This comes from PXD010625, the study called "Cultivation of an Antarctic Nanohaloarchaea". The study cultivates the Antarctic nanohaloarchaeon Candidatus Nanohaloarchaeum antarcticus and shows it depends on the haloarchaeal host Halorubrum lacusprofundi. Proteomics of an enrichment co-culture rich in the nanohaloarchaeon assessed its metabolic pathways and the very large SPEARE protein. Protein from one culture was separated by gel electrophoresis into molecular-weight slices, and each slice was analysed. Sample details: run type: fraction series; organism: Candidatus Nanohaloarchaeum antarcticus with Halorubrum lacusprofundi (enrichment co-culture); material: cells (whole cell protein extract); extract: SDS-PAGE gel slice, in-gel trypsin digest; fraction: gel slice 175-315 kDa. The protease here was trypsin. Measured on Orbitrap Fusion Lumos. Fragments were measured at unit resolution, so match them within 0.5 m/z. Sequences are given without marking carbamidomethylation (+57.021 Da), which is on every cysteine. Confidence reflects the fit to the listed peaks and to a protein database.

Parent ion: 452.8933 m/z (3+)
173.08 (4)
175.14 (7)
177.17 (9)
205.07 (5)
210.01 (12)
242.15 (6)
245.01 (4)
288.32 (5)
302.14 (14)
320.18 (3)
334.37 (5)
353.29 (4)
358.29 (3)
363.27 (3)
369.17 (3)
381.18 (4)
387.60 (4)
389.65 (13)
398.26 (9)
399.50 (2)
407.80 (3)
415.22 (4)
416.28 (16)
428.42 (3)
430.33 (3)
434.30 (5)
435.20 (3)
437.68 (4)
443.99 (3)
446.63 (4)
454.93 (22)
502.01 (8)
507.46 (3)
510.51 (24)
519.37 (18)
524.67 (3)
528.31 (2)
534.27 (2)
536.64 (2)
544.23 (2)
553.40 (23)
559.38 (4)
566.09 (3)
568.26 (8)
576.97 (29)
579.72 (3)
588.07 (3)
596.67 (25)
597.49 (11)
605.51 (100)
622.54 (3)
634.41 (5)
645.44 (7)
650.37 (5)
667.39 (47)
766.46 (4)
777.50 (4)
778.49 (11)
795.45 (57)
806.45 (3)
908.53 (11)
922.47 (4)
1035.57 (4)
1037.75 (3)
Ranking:
1. FGDELQNHQLR [99%]
Mass error: -0.1 ppm | Cleavages seen: 10 of 10 | Neutral mass: 1355.658 Da | Residues whose order the peaks leave open: none
Ions assigned: 175.14 (y1), 177.17 (a2), 205.07 (b2), 288.32 (y2), 302.14 (b3-H2O), 320.18 (b3), 334.37 (y5^2), 398.26 (y6^2 or y3-H2O), 416.28 (y3), 454.93 (y7^2), 510.51 (y8-H2O^2), 519.37 (y8^2), 544.23 (b5-H2O), 553.40 (y4), 568.26 (y9-NH3^2 or y9-H2O^2), 576.97 (y9^2), 605.51 (y10^2), 650.37 (y5-NH3), 667.39 (y5), 795.45 (y6), 908.53 (y7)